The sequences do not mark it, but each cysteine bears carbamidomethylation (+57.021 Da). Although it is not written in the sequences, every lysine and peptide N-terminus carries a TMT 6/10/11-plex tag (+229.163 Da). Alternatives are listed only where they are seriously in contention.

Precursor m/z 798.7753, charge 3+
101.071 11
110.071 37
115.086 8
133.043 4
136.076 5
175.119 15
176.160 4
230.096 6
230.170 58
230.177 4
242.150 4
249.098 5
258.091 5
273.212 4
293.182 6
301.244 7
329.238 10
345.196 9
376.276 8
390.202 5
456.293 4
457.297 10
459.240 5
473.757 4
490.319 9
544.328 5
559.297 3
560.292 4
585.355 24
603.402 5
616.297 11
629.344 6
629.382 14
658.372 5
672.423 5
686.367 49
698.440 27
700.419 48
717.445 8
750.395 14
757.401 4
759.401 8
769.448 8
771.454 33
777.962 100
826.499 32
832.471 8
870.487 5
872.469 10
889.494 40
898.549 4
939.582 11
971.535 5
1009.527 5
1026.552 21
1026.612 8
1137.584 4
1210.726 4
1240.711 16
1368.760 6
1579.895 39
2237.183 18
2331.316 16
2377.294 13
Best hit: VQQLQISVDQHGDNLKN
Assignment confidence: 99%
Close rivals: nothing close
Calculated mass: 2393.3069 Da; Precursor error: -1.2 ppm; Intensity explained: 47%; Cleavages seen: 14 of 16; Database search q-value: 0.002; Species: Homo sapiens; Measured neutral mass: 2393.304 Da; Order not fixed by the main ion series: V8-D9, K16-N17
Annotation:
| m/z | ion |
|---|---|
| 101.071 | immonium Q |
| 110.071 | immonium H |
| 230.170 | intact tag |
| 301.244 | a1 |
| 329.238 | b1 |
| 457.297 | b2 |
| 490.319 | y2 |
| 585.355 | b3 |
| 603.402 | y3 |
| 698.440 | b4 |
| 700.419 | y4-17 |
| 717.445 | y4 |
| 826.499 | b5 |
| 832.471 | y5 |
| 872.469 | y6-17 |
| 889.494 | y6 |
| 939.582 | b6 |
| 1009.527 | y7-17 |
| 1026.552 | y7 |
| 1026.612 | b7 |
| 1137.584 | y8-17 |
| 1240.711 | b9 |
| 1368.760 | b10 |

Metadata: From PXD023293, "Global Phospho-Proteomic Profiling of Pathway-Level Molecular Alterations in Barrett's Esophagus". The material is from Homo sapiens. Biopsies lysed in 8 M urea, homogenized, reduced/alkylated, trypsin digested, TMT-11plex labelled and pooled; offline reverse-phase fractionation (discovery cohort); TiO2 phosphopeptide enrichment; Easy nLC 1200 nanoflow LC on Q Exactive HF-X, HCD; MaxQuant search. Sample conditions: material: esophageal biopsy; multiplexed: Barrett's esophagus, paired adjacent normal and non-Barrett's control biopsies. The peptides come from proteins digested with trypsin. For these measurements the instrument was Q Exactive HF-X. Peaks come from MaxQuant's processed lists, in which most multiply charged fragments are given as 1+.